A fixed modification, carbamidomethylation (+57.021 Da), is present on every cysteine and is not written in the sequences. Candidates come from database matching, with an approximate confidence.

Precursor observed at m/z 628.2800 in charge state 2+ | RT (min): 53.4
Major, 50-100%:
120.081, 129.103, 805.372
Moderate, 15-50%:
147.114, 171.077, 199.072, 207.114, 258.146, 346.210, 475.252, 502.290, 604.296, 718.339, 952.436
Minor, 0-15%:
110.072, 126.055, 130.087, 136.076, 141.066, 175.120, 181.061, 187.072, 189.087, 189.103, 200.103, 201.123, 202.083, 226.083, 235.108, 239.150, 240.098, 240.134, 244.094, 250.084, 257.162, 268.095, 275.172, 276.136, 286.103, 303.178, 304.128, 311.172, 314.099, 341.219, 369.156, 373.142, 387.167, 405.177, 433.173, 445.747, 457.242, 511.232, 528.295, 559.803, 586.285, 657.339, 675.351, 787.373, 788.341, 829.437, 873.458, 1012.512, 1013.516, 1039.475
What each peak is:
147.114 y(1)
275.172 y(2)
346.210 y(3)
475.252 y(4)
604.296 y(5)
718.339 y(6)
805.372 y(7)
952.436 y(8)
1039.475 y(9)
129.103 y(1)-H2O
130.087 y(1)-NH3
257.162 y(2)-H2O
258.146 y(2)-NH3
457.242 y(4)-H2O
586.285 y(5)-H2O
788.341 y(7)-NH3
511.232 y(9)-H2O++
199.072 b(2)-H2O
286.103 b(3)-H2O
433.173 b(4)-H2O
189.087 a(2)
200.103 int AQ
202.083 int SN
207.114 int SF-CO
226.083 int NE-H2O
235.108 int SF
244.094 int NE
120.081 Imm-F
Putative peptide: ESSFSNEEAQK
How sure: 0.90
Also possible: none found
Chemical formula: C51H78N14O23; Calculated monoisotopic mass: 1254.5364 Da; Share of listed intensity explained: 68%; Bonds covered: 9 of 10; Protein: Peptidyl-prolyl cis-trans isomerase FKBP4 (FKBP4, Q02790); Organism: Homo sapiens; Neutral mass: 1254.545 Da

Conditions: Species sampled: Homo sapiens. Which fragmentation method? HCD.